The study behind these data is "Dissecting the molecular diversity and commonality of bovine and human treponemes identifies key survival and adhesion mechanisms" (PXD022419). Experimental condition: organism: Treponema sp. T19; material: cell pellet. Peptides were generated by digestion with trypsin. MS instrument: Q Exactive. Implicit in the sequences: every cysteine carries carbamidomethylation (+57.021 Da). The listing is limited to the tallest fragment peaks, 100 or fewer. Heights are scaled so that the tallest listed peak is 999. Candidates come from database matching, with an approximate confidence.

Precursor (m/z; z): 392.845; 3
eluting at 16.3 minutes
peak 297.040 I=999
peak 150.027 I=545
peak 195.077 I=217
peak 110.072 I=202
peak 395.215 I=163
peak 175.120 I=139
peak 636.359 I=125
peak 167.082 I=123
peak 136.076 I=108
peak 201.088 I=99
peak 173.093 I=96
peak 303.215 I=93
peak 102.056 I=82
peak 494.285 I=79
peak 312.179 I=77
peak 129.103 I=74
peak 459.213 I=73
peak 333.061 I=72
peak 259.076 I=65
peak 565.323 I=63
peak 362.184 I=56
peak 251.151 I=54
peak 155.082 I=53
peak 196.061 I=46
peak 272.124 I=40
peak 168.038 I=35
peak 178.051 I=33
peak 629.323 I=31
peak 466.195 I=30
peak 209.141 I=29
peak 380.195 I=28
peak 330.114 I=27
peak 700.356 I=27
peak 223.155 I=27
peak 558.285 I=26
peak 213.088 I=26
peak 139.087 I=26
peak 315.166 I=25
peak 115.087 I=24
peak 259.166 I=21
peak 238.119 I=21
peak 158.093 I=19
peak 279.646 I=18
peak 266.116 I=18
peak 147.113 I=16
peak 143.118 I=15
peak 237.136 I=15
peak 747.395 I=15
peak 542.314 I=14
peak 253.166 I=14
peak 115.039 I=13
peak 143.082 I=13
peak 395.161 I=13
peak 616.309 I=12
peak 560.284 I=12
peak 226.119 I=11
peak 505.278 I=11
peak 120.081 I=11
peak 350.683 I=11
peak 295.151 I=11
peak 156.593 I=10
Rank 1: EM[Oxidation]AEAAVM[Oxidation]HR - 99%
Modified residues: oxidation on M2 and oxidation on M8 | Explained intensity: 29%
Fragment annotation:
| m/z | ion |
|---|---|
| 175.120 | y1 |
| 312.179 | y2 |
| 156.593 | y2²⁺ |
| 459.213 | y3 |
| 558.285 | y4 |
| 279.646 | y4²⁺ |
| 629.323 | y5 |
| 315.166 | y5²⁺ |
| 700.356 | y6 |
| 350.683 | y6²⁺ |
| 158.093 | y1-NH3 |
| 295.151 | y2-NH3 |
| 395.215 | y3-CH4SO |
| 494.285 | y4-CH4SO |
| 565.323 | y5-CH4SO |
| 636.359 | y6-CH4SO |
| 213.088 | b2-CH4SO |
| 259.076 | b2-H2O |
| 330.114 | b3-H2O |
| 102.056 | a1 |
| 110.072 | imm(H) |